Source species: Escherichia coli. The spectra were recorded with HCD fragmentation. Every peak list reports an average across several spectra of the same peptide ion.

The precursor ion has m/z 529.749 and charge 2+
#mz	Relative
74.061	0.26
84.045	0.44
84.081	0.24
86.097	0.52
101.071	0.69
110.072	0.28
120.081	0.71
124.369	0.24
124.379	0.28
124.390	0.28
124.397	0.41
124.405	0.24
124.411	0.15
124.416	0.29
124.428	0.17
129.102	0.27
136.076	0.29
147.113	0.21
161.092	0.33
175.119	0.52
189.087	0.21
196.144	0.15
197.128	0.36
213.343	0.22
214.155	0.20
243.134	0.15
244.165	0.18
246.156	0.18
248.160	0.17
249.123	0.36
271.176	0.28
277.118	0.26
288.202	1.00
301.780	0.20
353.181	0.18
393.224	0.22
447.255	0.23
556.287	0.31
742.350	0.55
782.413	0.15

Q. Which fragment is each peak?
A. 175.119 [y(1)], 246.156 [y(2)], 393.224 [y(3)], 556.287 [y(4)], 742.350 [y(6)], 189.087 [b(2)], 74.061 [a(1)], 161.092 [a(2)], 84.045 [immonium E-H2O], 101.071 [immonium Q], 120.081 [immonium F], 136.076 [immonium Y]

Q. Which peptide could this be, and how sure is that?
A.
1. TSQGEYFAR - almost certain, 99%

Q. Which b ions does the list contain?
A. b2.

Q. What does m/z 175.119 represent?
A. m/z 175.119 is y(1): the last residue (R), charge 1+.